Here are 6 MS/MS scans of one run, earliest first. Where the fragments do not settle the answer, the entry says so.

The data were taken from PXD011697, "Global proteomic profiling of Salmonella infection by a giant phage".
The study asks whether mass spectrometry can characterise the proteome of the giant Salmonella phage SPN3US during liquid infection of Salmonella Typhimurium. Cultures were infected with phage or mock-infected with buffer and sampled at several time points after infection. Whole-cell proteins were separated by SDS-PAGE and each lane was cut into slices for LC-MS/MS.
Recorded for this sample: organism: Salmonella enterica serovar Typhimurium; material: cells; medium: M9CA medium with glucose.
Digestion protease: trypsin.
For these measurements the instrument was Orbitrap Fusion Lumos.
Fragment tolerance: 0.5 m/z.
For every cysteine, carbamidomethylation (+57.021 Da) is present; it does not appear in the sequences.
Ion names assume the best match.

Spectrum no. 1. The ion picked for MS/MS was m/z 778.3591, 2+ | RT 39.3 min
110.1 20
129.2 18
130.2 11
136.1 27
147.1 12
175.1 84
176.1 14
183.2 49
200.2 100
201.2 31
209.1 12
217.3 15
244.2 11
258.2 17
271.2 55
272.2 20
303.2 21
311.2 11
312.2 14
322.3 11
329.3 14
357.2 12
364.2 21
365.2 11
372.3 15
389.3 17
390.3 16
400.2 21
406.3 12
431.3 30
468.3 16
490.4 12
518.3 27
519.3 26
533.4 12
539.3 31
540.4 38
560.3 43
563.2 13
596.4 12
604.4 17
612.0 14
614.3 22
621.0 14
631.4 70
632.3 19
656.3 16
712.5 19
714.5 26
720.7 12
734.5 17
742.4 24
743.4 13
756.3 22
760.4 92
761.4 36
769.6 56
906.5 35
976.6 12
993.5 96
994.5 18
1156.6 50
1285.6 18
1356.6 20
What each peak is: imm(Y) (136.1), y1 (175.1), b2-17 (183.2), b2 (200.2), b3 (271.2), y2 (303.2), a4 (372.3), b4 (400.2), y3 (431.3), y4 (560.3), b5 (563.2), y5-17 (614.3), y5 (631.4), b7-18 or y6-18 (760.4), precursor-18^2 (769.6), y7 (906.5), y8 (993.5), y8 isotope (994.5), y9 (1156.6), y10 (1285.6), y11 (1356.6)
Peptide call: AQAEYSQFAEQQR - confident, 99%
Calculated mass: 1554.7063 Da; Matched intensity: 55%

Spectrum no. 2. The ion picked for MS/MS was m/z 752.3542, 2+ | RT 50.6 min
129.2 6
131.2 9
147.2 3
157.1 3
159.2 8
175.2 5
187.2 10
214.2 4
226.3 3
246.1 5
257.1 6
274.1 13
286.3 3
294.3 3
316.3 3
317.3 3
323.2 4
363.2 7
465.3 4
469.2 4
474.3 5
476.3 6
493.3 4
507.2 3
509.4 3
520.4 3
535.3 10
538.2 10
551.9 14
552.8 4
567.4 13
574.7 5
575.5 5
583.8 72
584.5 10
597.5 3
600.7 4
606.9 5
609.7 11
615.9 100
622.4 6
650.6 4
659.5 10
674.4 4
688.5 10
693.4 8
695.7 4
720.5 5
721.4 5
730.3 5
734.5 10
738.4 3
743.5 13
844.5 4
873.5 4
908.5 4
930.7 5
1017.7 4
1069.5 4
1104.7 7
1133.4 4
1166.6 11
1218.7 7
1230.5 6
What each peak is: y1-18 (129.2), y1 (147.2), a2 (246.1), b2 (274.1), y2 (294.3), y4 (538.2), y10^2 (567.4), y11^2 (615.9), precursor-18^2 (743.5), y8 (908.5), y10 (1133.4), y11 (1230.5)
Peptide call: ICPPQGIEAPM[+15.9949]M[+15.9949]K - confident, 99%
Calculated mass: 1502.6931 Da; Matched intensity: 33%

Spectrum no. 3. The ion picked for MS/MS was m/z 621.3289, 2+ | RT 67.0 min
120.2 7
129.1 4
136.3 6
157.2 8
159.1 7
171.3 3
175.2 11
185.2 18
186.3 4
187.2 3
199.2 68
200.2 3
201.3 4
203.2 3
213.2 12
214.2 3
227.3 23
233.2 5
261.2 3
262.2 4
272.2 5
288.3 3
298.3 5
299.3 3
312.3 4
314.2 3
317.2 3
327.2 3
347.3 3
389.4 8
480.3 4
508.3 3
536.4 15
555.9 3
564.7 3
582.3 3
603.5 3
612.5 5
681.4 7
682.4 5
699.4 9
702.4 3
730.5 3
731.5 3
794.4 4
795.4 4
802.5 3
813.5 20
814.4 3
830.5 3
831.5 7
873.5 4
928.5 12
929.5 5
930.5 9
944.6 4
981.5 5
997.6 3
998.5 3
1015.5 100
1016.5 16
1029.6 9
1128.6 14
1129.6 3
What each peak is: imm(F) (120.2), imm(Y) (136.3), y1-18 (157.2), y1 (175.2), a2 (199.2), b2 (227.3), y2 (288.3), b3 (314.2), y3 (389.4), y8^2 (508.3), y4 (536.4), precursor-18^2 (612.5), y5-18 (681.4), y5 (699.4), y6 (813.5), y6 isotope (814.4), y7 (928.5), y7 isotope (929.5), y8-18 (997.6), y8-17 (998.5), y8 (1015.5), y8 isotope (1016.5), y9 (1128.6), y9 isotope (1129.6)
Peptide call: ILSDNYFTLR - confident, 99%
Calculated mass: 1240.6452 Da; Matched intensity: 66%

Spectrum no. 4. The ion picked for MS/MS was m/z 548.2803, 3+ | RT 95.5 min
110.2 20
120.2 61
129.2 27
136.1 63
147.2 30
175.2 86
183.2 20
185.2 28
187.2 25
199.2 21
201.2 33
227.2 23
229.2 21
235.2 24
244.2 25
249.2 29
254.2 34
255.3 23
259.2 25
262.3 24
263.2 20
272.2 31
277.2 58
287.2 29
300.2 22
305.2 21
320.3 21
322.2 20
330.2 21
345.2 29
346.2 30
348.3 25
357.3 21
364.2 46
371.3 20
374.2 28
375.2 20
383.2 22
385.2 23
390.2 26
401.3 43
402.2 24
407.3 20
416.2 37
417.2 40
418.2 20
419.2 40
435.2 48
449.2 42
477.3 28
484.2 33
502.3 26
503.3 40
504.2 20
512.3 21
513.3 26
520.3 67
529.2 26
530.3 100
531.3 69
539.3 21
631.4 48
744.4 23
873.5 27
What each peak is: y1-18 (129.2), y1 (147.2), y2-18 (244.2), y2 (262.3), b3 (345.2), y3-18 (357.3), b4 (416.2), b5-17 (512.3), b5 (529.2), y6 (631.4), y7 (744.4), y8 (873.5)
Peptide call: DNDALLQEINAALDK - probable, 90%
Calculated mass: 1641.8210 Da; Matched intensity: 16%

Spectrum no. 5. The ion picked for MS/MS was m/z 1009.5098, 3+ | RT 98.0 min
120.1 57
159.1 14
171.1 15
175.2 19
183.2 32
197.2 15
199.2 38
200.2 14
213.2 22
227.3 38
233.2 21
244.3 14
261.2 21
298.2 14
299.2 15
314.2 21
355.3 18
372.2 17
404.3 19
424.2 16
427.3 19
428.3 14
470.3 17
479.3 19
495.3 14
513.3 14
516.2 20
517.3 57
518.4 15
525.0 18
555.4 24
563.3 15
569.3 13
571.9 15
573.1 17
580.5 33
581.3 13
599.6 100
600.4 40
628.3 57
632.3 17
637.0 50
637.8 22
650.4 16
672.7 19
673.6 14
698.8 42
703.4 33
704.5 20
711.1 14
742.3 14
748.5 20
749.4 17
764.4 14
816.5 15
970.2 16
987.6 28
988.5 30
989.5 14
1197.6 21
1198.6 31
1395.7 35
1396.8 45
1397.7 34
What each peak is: imm(F) (120.1), y1 (175.2), b3 (372.2), y3 (404.3), b10^2 (516.2), y4 (517.3), y4 isotope (518.4), y11^2 (599.6), y5 (632.3), y6 (703.4), b7-17 (742.3), y7 or b15^2 (816.5), y9 (987.6), y11 (1197.6), y13 (1395.7)
Peptide call: QNESADNSQGQLFIVPTPIGNLADITQR - probable, 90%
Calculated mass: 3025.5105 Da; Matched intensity: 30%

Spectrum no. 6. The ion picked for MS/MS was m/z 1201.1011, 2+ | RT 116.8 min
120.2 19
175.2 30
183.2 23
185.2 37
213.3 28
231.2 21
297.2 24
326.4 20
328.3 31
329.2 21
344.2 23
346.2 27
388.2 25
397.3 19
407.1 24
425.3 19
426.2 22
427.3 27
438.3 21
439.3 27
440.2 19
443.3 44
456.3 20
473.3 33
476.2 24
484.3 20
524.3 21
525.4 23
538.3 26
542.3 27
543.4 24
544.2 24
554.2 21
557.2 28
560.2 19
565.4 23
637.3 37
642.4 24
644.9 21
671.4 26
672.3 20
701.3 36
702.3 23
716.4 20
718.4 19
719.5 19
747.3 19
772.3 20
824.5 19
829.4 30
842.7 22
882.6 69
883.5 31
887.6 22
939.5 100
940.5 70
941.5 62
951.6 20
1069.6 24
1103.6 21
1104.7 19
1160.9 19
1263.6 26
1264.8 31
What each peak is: y3 (346.2), b3 (407.1), b4 (554.2), y6 (701.3), y7 (829.4), y11 (1263.6)
Peptide call: YQDFM[+15.9949]QPLVGTLYQLIEQAK - possible, 55%